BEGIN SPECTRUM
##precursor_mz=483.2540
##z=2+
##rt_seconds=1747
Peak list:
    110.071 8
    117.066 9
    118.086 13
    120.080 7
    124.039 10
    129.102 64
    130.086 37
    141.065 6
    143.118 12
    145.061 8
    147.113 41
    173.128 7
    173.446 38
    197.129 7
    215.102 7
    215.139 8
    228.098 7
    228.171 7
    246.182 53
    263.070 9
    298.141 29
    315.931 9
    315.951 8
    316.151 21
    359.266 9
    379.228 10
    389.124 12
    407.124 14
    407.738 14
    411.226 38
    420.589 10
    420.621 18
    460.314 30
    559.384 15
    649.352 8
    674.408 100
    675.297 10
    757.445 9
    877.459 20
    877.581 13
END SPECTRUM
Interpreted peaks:
147.113: y1
246.182: y2
359.266: y3
460.314: y4
559.384: y5
674.408: y6
411.226: y7 2+
145.061: b2
407.124: b4
129.102: y1-H2O
130.086: y1-NH3
228.171: y2-H2O
757.445: y7-CH4SO
379.228: y7-CH4SO 2+
228.098: b3-CH4SO
117.066: a2
197.129: int. TI-H2O
215.102: int. DV
215.139: int. TI
263.070: int. M(+15.99)D
298.141: int. DVT-H2O
316.151: int. DVT
Candidate: SGM(+15.99)DVTIVK - secure, 99%
PTMs: oxidation on M3
Explained intensity: 70%
Cleavages seen: 7 of 8
Taxon: Homo sapiens

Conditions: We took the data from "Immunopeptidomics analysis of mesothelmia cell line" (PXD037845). The biological material was derived from Homo sapiens. Note that the peptides were measured with no protease digestion. Instrument | Orbitrap Fusion.